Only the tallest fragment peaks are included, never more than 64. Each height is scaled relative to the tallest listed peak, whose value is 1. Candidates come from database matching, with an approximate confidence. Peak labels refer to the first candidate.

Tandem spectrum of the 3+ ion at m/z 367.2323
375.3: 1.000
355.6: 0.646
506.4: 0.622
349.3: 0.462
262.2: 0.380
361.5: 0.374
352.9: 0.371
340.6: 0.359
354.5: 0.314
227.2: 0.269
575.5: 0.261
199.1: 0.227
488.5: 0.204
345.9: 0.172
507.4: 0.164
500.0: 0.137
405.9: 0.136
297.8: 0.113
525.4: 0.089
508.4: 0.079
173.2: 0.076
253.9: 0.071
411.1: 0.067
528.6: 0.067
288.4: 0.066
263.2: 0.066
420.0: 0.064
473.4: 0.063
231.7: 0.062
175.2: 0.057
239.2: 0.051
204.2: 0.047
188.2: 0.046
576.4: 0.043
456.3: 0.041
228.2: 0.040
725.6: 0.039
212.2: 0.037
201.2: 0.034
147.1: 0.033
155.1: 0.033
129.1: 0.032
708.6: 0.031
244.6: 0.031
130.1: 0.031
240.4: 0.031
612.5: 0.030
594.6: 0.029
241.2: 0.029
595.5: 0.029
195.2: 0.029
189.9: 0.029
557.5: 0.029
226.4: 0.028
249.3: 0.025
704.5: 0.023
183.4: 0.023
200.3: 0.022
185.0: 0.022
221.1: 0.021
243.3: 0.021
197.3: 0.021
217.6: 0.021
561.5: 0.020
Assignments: 375.3 is y3, 262.2 is y2, 361.5 is parent-H2O^3, 352.9 is y6^2, 354.5 is b6-H2O^2, 575.5 is y5, 199.1 is b3^2 or b5-H2O^3, 488.5 is y4, 297.8 is b5-H2O^2, 525.4 is b4, 288.4 is y5^2, 473.4 is y8^2, 175.2 is y1, 576.4 is y5 13C, 725.6 is b6, 155.1 is b1, 612.5 is b5, 704.5 is y6
Possible peptides:
1) [Delta:H(2)C(2)]-KKIESLLSR [80%]

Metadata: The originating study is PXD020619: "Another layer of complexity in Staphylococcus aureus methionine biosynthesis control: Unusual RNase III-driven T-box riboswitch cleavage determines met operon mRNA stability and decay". The sample comes from Staphylococcus aureus subsp. aureus str. Newman. Experimental condition: strain: Newman; material: cells; medium: chemically defined medium without methionine; treatment: methionine addition after methionine deprivation; dose: 10 mM methionine. Protease used: trypsin. Fragment tolerance: 0.5 m/z.